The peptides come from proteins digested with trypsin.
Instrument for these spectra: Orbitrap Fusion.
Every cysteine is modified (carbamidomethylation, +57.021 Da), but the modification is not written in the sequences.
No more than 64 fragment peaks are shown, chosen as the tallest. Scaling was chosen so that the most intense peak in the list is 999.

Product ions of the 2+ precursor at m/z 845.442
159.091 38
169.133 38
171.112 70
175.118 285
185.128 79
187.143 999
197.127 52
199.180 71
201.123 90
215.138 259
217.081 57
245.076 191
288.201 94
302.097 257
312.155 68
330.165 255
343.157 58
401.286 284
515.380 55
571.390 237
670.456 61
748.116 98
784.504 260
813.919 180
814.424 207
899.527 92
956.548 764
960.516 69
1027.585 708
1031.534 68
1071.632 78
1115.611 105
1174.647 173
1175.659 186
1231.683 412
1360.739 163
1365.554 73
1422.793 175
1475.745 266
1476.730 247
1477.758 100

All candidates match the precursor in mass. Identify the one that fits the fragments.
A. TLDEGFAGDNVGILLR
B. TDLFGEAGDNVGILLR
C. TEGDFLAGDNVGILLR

A (TLDEGFAGDNVGILLR). A count of matched b and y ions gives 14 for A, 12 for B and 9 for C.

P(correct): 0.99
Peak assignments: y1 (175.12) | y2 (288.20) | y3 (401.29) | y5 (571.39) | y6 (670.46) | y7 (784.50) | y8 (899.53) | y9 (956.55) | y10 (1027.59) | y11 (1174.65) | y12 (1231.68) | y14 (1475.75) | b2 (215.14) | b3 (330.17) | b2-H2O (197.13) | b3-H2O (312.16) | a2 (187.14) | internal GI (171.11) | internal DE-CO (217.08) | internal DE (245.08) | internal DEG (302.10) | y11 iso1 (1175.66)